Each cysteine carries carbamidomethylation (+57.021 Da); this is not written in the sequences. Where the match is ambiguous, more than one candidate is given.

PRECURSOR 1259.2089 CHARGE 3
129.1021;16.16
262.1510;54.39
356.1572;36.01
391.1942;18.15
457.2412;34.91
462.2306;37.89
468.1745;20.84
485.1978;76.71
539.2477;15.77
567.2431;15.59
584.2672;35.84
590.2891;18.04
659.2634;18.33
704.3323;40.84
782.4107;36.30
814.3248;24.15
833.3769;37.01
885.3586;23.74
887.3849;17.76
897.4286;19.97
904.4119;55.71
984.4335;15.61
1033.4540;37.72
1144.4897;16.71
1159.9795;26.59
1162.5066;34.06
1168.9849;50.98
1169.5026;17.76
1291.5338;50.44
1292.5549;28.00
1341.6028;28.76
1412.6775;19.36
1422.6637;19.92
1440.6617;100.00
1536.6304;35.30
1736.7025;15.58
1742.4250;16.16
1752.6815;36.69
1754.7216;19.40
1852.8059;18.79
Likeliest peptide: AKQEPEVN[+0.9840]GGSGDAVPSGNEVSENMEEEAENQAESR (very strong, 99%)
Chemical formula: C149H235N45O68S; Cleavages seen: 18 of 35; From protein: Nuclear autoantigenic sperm protein (NASP, P49321); Position in protein: 735-770; Taxon: Homo sapiens; Precursor neutral mass: 3774.605 Da; Stretches of unproven order: K2-E4, P5-V7, G9-A14, P16-V21, S22-E23, N24-M25, S35-R36
Fragment annotation:
262.15	y2
391.19	y3
462.23	y4
590.29	y5
704.33	y6
833.38	y7
904.41	y8
1033.45	y9
1162.51	y10
1291.53	y11
1536.63	y13
1752.68	y15
1852.81	y35²⁺
457.24	b4
782.41	b7
897.43	b8
1341.60	b14
1440.66	b15
887.38	y8-NH3
1144.49	y10-H2O
1159.98	y21-NH3²⁺
1422.66	b15-H2O
356.16	int(PSGN)
485.20	int(PSGNE)
584.27	int(PSGNEV)

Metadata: The sample material stems from Homo sapiens. The proteins were cleaved with trypsin. Frag. method: HCD.